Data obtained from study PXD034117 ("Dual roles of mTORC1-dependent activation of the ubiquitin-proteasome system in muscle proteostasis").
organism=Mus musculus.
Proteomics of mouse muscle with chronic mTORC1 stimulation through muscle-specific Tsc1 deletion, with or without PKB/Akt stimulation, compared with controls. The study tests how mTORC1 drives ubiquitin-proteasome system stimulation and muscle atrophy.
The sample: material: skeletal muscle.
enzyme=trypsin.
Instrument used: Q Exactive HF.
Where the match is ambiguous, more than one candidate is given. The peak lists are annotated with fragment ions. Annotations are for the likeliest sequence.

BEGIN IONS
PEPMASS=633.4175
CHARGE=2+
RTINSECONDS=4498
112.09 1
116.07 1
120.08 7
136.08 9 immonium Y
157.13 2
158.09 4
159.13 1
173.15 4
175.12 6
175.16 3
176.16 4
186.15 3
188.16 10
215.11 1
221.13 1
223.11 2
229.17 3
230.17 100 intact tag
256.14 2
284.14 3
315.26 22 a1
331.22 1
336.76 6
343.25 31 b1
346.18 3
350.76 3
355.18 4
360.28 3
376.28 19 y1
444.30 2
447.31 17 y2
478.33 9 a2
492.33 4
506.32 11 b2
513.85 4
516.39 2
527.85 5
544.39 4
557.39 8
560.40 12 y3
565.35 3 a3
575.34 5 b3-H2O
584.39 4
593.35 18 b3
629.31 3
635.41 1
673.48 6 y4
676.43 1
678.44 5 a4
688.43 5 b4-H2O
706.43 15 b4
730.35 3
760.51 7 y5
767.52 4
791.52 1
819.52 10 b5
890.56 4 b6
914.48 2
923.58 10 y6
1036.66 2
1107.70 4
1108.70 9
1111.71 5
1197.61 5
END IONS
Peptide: [TMT6plex]-LYSLLAK[TMT6plex] (prob. 99%)
Mods: a TMT 6/10/11-plex tag on the N-terminus and a TMT 6/10/11-plex tag on K7; Calculated monoisotopic mass: 1264.8161 Da; Backbone bonds with an ion: 6 of 6; Source protein: ADP-ribosylhydrolase ARH1 (Adprh, P54923); Position in protein: 84-90; Organism: Mus musculus; Measured neutral mass: 1264.820 Da; Residues whose order the peaks leave open: none